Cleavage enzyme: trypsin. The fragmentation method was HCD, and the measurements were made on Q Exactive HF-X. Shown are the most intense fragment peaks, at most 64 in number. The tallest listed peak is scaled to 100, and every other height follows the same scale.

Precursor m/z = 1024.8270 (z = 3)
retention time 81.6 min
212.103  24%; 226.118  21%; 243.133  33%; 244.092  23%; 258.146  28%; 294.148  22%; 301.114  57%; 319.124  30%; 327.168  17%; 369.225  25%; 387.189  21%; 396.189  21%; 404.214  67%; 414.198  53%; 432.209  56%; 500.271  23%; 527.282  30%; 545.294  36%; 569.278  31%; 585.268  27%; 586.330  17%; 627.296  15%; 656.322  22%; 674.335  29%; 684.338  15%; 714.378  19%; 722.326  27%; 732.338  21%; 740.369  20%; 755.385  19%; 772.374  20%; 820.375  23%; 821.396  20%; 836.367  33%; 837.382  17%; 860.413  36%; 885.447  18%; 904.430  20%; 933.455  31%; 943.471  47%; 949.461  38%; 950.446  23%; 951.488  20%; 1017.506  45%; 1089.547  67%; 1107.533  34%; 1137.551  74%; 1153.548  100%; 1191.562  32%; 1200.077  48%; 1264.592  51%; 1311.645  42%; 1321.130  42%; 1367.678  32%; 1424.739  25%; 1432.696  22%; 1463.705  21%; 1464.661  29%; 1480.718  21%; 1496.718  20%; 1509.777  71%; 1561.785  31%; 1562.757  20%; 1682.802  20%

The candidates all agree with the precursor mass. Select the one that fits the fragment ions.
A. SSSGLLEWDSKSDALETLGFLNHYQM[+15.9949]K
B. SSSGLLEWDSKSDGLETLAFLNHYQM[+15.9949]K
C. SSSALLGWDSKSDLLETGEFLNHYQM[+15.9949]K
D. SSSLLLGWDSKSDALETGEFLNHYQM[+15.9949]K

Option: A; peptide: SSSGLLEWDSKSDALETLGFLNHYQM[+15.9949]K. b and y ions matched in the spectrum: 18 for A, 15 for B, 6 for C and 6 for D.

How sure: very high
Assignments:
- y2+, 294.15
- y4+, 585.27
- y5+, 722.33
- y6+, 836.37
- y7+, 949.46
- y9+, 1153.55
- y11+, 1367.68
- y11++, 684.34
- y12+, 1496.72
- y20++, 1200.08
- y21++, 1264.59
- y22++, 1321.13
- b4+, 319.12
- b5+, 432.21
- b6+, 545.29
- b7+, 674.34
- b8+, 860.41
- b14++, 732.34
- y6-CH4SO+, 772.37
- y9-CH4SO+, 1089.55
- y16-NH3++, 933.46
- y20-NH3++, 1191.56
- b3-H2O+, 244.09
- b4-H2O+, 301.11
- b5-H2O+, 414.20
- b6-H2O+, 527.28
- b7-H2O+, 656.32
- a5+, 404.21
- LE internal, 243.13
- SGL internal, 258.15
- SDAL internal, 387.19